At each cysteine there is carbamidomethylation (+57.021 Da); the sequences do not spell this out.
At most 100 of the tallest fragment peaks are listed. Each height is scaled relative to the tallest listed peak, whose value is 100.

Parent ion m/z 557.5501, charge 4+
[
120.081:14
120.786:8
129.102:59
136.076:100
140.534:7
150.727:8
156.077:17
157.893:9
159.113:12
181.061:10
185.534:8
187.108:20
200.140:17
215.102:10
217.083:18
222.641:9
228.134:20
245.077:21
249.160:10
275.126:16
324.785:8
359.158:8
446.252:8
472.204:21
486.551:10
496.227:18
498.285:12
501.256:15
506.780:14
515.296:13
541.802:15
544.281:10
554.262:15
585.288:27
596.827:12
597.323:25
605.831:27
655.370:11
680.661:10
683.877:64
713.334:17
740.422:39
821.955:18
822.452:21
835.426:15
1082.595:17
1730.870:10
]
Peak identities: 136.076: immonium Y; 683.877: y_12(2+); 740.422: y_13(2+); 605.831: y_10(2+); 585.288: b_5; 597.323: y_10-NH3(2+); 245.077: b_2; 472.204: b_4; 822.452: y_14(2+) 13C; 228.134: int. LN; 821.955: y_14(2+); 217.083: a_2; 1082.595: y_9; 200.140: int. AK; 541.802: y_9(2+); 596.827: y_10-H2O(2+); 498.285: y_8(2+); 655.370: y_11(2+); 446.252: y_7-NH3(2+)
Proposed sequence: DELNIYLGVQSSN[Deamidated]AKRKKY, 80%
Observed mass: 2226.171 Da

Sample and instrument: The protein sample was treated with Asp-N for digestion. Fragmentation: HCD; instrument: Orbitrap Exploris 480.